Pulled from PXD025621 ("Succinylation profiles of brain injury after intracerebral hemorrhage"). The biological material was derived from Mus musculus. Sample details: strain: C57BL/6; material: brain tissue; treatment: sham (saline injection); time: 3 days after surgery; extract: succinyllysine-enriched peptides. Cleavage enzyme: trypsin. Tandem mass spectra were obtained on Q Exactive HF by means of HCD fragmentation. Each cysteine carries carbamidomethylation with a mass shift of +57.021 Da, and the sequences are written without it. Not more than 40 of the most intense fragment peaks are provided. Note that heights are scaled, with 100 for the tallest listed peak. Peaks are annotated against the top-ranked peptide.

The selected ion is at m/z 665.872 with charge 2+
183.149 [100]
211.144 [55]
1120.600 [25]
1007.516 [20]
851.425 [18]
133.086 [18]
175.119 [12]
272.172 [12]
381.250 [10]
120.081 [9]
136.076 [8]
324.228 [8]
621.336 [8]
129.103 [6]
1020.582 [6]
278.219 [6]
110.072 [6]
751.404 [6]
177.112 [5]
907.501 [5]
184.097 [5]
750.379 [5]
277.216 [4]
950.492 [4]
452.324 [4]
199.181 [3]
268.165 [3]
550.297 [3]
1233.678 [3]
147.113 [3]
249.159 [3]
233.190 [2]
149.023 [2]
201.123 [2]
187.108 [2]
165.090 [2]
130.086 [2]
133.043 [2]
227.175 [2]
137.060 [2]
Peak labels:
- 175.12: y1 +R
- 550.30: y3 +FK[Succinyl]
- 621.34: y4 +A
- 750.38: y5 +E
- 851.43: y6 +T
- 950.49: y7 +V
- 1007.52: y8 +G
- 1120.60: y9 +L
- 1233.68: y10 +I
- 211.14: b2 +PI
- 324.23: b3 +L
- 381.25: b4 +G
- 183.15: a2
- 199.18: internal IL-CO
- 201.12: internal VT
- 227.18: internal IL
- 120.08: imm. F
Peptide call: PILGVTEAFK[Succinyl]R (confidence 0.90)
Molecular formula: C61H99N15O18
Matched intensity: 72%
Bond coverage: 9 of 10
Protein: Aspartate aminotransferase, mitochondrial (Got2, P05202)
Location: 43-53
Organism: Mus musculus
Measured neutral mass: 1329.729 Da
Peptide ends: one end was not made by the enzyme
Order not fixed by the main ion series: F9-K10